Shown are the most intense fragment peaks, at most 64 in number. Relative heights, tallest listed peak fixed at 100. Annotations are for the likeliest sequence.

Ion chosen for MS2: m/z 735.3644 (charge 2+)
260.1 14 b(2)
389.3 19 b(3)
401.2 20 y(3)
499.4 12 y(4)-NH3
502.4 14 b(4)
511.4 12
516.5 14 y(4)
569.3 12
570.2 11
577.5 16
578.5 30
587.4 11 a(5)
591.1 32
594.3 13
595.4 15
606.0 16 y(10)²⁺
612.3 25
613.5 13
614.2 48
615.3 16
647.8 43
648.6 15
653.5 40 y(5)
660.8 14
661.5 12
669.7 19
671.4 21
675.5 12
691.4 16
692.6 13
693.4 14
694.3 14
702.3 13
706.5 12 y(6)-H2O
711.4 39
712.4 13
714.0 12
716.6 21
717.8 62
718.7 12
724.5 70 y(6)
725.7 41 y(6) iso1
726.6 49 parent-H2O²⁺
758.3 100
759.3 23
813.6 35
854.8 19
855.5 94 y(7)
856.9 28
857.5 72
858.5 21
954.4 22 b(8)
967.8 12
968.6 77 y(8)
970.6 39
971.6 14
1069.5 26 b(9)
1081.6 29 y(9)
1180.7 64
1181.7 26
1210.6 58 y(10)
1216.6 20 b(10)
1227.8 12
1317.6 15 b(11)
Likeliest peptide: MQELLMAHDFTK[Label:13C(6)]
Confidence: confident
Molecular formula: C58[13C]6H102N16O19S2 | Calculated mass: 1468.7150 Da | Bond coverage: 10 of 11 | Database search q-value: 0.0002 | Organism: Mus musculus

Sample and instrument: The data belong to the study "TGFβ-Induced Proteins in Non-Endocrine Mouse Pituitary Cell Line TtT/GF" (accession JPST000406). The specimen is from Mus musculus. Sample conditions: strain: TtT/GF; material: cultured cells; silac mix: vehicle (light) and SB431542 TGFβ receptor I inhibitor (heavy); fraction: fraction 8. Proteins were subjected to digestion with trypsin. Instrument | LTQ Orbitrap. Fragment masses are of low resolution, good to about 0.5 m/z.